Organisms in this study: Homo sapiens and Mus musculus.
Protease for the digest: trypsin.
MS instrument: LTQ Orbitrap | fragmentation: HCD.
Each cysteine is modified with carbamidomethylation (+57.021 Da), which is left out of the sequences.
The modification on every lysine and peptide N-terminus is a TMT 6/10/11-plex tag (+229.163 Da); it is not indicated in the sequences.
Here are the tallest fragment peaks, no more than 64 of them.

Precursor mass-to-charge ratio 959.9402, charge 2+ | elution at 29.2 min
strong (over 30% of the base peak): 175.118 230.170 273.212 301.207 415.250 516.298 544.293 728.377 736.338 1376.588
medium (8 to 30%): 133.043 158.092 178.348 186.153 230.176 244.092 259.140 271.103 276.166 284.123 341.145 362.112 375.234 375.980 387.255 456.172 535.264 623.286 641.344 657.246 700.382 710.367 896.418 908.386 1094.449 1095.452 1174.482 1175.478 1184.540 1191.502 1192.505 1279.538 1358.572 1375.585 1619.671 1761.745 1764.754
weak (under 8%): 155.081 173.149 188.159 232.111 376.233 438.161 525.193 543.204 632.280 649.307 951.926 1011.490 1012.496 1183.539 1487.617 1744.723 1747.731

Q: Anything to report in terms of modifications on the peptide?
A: No, nothing to report.

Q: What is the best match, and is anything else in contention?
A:
#1 ANEPSPGEGDSNCVTR - 99%

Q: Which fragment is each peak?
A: 175.118 is y1, 276.166 is y2, 375.234 is y3, 535.264 is y4, 649.307 is y5, 736.338 is y6, 908.386 is y8, 1094.449 is y10, 1191.502 is y11, 1375.585 is y13, 301.207 is b1, 415.250 is b2, 544.293 is b3, 641.344 is b4, 728.377 is b5, 1011.490 is b8, 1183.539 is b10, 158.092 is y1-NH3, 259.140 is y2-NH3, 632.280 is y5-NH3, 1174.482 is y11-NH3, 1358.572 is y13-NH3, 710.367 is b5-H2O, 273.212 is a1, 387.255 is a2, 516.298 is a3, 700.382 is a5, 155.081 is int. PG, 244.092 is int. NE, 284.123 is int. PGE, 341.145 is int. NEP, 362.112 is int. SNC, 456.172 is int. PGEGD, 543.204 is int. PGEGDS, 133.043 is imm. C(cam), 230.170 is cleaved tag, 1012.496 is b8 isotope, 1095.452 is y10 isotope, 1175.478 is y11-NH3 isotope

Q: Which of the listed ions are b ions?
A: b1, b2, b3, b4, b5, b8 and b10.